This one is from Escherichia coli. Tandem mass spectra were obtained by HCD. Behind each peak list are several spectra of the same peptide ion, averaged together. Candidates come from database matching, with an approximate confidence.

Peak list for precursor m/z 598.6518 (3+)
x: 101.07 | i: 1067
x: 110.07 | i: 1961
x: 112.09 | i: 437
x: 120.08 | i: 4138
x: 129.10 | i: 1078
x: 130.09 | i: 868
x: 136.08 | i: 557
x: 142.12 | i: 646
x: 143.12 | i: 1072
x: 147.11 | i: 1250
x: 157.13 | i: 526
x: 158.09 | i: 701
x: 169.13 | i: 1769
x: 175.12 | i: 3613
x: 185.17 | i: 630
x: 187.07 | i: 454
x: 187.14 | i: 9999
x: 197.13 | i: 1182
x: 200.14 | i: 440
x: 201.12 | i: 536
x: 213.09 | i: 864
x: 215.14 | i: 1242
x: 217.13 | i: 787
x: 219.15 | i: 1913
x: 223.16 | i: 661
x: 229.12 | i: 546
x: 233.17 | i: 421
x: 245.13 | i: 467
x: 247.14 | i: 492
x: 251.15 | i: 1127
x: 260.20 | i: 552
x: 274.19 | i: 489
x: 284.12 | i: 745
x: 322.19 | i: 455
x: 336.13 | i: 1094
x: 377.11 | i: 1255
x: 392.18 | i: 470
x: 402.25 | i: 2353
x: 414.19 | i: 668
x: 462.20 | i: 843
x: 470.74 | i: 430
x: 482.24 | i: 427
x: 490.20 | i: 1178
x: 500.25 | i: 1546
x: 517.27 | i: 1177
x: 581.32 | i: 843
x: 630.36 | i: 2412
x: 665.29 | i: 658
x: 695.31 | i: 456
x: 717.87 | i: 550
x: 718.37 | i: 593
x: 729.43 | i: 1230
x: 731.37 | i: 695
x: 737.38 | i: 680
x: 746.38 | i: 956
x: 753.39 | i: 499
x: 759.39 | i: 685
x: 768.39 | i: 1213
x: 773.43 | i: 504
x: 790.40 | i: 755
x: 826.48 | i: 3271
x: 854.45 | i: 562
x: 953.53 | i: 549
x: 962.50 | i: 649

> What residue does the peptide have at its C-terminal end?
R, that is, arginine.

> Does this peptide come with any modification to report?
Yes, it has a potassium ion in place of a proton on E6.

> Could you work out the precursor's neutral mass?
1792.934 Da [(m/z − 1.00728) × 3].

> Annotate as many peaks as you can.
101.07 is Q immonium | 112.09 is R-NH3 immonium | 158.09 is y1-NH3 | 175.12 is y1 | 187.14 is a2 | 197.13 is b2-H2O | 201.12 is int LD-CO | 215.14 is b2 | 229.12 is int LD | 274.19 is y2 | 402.25 is y3 | 500.25 is y4-NH3 | 517.27 is y4 | 630.36 is y5 | 729.43 is y6 | 731.37 is y13-NH3++ | 790.40 is y14++ | 826.48 is y7

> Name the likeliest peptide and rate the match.
1) TITSTEALLPVLDQVR, carrying a potassium ion in place of a proton (+37.956 Da) at an undetermined site | near certain, 99%

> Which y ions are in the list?
y1, y2, y3, y4, y5, y6, y7 and y14.

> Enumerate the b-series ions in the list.
b2.

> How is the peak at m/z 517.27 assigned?
The ion at m/z 517.27 is y4, corresponding to the last 4 residues (DQVR), charge 1+.